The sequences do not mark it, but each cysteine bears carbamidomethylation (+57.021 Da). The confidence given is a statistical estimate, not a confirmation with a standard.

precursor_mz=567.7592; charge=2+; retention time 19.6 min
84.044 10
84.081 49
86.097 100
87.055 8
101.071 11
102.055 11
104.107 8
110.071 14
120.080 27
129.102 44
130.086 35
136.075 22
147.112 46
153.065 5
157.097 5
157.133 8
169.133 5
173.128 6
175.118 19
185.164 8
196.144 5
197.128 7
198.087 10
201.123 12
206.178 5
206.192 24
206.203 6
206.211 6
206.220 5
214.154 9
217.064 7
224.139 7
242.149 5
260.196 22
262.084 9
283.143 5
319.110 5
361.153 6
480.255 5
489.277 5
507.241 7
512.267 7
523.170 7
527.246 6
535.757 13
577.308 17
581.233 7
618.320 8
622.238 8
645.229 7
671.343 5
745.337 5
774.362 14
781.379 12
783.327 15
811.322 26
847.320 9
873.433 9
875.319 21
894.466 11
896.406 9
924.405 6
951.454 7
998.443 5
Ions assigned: 147.112 = y1, 260.196 = y2, 774.362 = y6, 873.433 = y7, 262.084 = b2, 361.153 = b3, 645.229 = b5, 875.319 = b7, 129.102 = y1-H2O, 130.086 = y1-NH3, 198.087 = b2-CH4SO, 581.233 = b5-CH4SO, 811.322 = b7-CH4SO, 924.405 = b8-CH4SO, 847.320 = a7, 535.757 = prec-CH4SO++, 84.044 = imm. E-H2O, 84.081 = imm. K-NH3, 86.097 = imm. L/I, 87.055 = imm. N, 102.055 = imm. E, 120.080 = imm. F
Leading candidate: M(ox)NVFDTELK, carrying a sodium ion in place of a proton (+21.982 Da) at an undetermined site
Confidence: strong
Not ruled out: none found
From protein: Sarcoplasmic/endoplasmic reticulum calcium ATPase 2 (Atp2a2, O55143)
Location: 452-460

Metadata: Origin (species): Mus musculus. Heart lysates in RIPA buffer immunoprecipitated with anti-DBT, anti-MCCA or IgG on protein G beads; tryptic peptides analysed label-free by nanoLC C18 on Q Exactive HF, positive ESI, data-dependent acquisition. Conditions of this sample: genotype: wild type; treatment: anti-MCCA antibody pull-down. Proteins were subjected to digestion with trypsin. Peptide fragmentation: HCD.